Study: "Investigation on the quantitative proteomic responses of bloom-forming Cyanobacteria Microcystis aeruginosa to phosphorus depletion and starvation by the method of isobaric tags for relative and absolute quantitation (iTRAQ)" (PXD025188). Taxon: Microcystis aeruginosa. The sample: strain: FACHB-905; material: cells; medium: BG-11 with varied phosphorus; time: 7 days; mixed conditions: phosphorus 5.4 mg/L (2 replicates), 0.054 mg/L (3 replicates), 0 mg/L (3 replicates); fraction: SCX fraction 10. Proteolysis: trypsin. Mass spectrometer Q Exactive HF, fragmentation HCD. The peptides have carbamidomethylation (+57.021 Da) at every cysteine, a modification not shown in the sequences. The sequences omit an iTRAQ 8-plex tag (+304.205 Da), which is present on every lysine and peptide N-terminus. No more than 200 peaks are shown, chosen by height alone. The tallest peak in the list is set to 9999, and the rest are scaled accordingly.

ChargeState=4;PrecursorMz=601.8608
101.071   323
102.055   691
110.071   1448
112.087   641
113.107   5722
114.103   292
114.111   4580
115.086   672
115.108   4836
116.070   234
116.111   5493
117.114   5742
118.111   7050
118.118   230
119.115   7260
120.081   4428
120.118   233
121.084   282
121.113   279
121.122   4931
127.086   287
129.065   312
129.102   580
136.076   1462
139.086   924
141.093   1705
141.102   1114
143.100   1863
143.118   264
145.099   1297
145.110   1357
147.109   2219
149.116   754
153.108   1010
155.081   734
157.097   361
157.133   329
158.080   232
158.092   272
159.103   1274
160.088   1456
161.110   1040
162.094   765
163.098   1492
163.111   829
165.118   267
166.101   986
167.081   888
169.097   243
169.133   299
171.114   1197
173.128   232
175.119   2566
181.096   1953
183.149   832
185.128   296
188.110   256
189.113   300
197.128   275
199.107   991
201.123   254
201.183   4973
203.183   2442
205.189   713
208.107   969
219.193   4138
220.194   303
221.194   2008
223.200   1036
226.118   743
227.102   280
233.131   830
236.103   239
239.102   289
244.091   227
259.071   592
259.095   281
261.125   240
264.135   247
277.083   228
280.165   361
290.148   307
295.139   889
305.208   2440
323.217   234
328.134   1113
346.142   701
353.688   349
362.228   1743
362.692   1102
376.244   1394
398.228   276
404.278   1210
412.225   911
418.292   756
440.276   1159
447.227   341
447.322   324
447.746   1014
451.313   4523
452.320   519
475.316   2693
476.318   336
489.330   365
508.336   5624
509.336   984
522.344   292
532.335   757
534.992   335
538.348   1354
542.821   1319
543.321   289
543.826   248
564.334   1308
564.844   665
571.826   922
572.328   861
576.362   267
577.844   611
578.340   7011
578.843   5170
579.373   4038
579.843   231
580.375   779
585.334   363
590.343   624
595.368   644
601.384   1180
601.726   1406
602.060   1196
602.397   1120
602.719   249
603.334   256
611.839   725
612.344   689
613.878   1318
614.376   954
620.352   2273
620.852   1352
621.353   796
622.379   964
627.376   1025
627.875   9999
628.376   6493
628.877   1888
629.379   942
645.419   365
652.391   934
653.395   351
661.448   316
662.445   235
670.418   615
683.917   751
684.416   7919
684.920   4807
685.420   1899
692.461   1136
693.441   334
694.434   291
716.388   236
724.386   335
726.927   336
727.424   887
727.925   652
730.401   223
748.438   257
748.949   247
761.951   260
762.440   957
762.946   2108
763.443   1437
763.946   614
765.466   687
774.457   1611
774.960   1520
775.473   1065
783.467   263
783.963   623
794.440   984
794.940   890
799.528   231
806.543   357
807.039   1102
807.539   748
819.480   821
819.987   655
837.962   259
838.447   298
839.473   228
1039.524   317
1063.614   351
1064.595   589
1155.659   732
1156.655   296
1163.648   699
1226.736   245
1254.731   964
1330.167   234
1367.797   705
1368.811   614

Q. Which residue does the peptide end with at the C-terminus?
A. Lysine, K.

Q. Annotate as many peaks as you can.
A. y1 = 451.31, y2 = 508.34, y3 = 579.37, y4 = 692.46, b1 = 362.23, b2 = 475.32, b3 = 590.34, b8(2+) = 542.82, b9(2+) = 578.34, b10 = 1254.73, b10(2+) = 627.88, b11(2+) = 684.42, b13(2+) = 783.47, b13-H2O(2+) = 774.46, a2 = 447.32, internal PTM[+15.9949] = 346.14, imm. R-NH3 = 112.09, cleaved tag = 305.21, reporter ion = 113.11, reporter ion = 114.10, reporter ion = 114.11, reporter ion = 115.11, reporter ion = 116.11, reporter ion = 117.11, reporter ion = 118.11, reporter ion = 118.12, reporter ion = 119.12, reporter ion = 120.12, reporter ion = 121.11, reporter ion = 121.12, y1 isotope = 452.32, b2 isotope = 476.32, y2 isotope = 509.34, b8(2+) isotope = 543.32, b8(2+) 2nd isotope = 543.83, b9(2+) isotope = 578.84, y3 isotope = 580.38, b10(2+) isotope = 628.38, b10(2+) 2nd isotope = 628.88, b10(2+) 3rd isotope = 629.38, b11(2+) isotope = 684.92, b11(2+) 2nd isotope = 685.42, b13-H2O(2+) isotope = 774.96

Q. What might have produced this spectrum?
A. GIDRPAIGAVLPTM[+15.9949]LAGK, 0.99